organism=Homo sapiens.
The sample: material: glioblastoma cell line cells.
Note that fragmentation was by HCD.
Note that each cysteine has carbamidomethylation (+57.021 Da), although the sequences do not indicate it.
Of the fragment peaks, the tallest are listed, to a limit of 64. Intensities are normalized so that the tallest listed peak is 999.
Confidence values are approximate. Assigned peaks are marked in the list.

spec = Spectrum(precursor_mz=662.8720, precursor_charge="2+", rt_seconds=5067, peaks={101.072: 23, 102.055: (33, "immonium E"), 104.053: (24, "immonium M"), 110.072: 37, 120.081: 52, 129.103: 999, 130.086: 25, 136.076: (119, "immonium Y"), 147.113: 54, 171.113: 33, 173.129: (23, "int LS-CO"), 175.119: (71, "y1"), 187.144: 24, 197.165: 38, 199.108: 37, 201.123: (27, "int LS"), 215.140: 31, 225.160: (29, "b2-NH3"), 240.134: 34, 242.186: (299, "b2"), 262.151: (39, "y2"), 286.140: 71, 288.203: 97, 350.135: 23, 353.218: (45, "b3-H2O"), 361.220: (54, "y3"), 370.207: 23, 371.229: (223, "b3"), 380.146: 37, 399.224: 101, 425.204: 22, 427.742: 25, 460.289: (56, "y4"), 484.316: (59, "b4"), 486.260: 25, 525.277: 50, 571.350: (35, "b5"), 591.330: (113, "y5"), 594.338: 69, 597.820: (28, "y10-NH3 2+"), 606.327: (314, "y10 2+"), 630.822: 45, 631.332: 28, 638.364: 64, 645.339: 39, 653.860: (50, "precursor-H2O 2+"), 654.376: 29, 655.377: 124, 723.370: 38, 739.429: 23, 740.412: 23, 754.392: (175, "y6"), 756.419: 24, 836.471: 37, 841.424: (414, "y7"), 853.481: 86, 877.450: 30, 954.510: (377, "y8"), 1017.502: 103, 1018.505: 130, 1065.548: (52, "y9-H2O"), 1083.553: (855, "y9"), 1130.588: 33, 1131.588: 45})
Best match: LKELSYMVVSR
Match probability: 0.99
Explained intensity: 55% | Backbone bonds with an ion: 10 of 10 | Taxon: Homo sapiens | Precursor neutral mass: 1323.729 Da
Likely also present: RDPGVITYDLPTPPGEKK (3+), giving y1 147.113, b5 525.277, b6 638.364, y6 655.377, y8 853.481, b9 1017.502, b10 1130.588